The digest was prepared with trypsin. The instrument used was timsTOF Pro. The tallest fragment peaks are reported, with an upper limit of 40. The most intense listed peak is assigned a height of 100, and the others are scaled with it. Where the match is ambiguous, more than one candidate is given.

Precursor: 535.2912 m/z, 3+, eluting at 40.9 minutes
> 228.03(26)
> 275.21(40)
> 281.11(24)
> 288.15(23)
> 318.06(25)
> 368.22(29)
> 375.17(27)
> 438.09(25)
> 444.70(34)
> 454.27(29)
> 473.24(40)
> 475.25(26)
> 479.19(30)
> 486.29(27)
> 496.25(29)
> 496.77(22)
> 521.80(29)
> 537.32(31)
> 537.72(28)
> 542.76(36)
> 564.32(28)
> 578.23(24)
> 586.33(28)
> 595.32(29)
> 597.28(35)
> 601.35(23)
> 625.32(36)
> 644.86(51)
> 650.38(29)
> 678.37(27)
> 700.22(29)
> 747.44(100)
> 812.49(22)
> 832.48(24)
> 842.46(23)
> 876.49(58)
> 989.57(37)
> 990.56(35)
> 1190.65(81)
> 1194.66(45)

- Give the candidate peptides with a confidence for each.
  DVTVEALEPLFDKK
Confidence: secure, 99%
Next best: none

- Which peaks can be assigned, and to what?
  275.21: y2 | 288.15: a3 | 473.24: int PLFD | 486.29: y8-H2O(2+) | 521.80: y9-H2O(2+) | 586.33: y10-H2O(2+) | 595.32: y10(2+) | 597.28: b6-H2O | 644.86: y11(2+) | 650.38: y5 | 747.44: y6 | 876.49: y7 | 989.57: y8

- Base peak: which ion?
  The ion at m/z 747.44 is y6, corresponding to the last 6 residues (PLFDKK), charge 1+.

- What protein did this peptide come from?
  Molybdenum cofactor biosynthesis protein B (moaB, A0A0H3C3L0), residues 94 to 107.

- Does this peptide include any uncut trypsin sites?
  Cleavage did not occur after K13; the total is 1.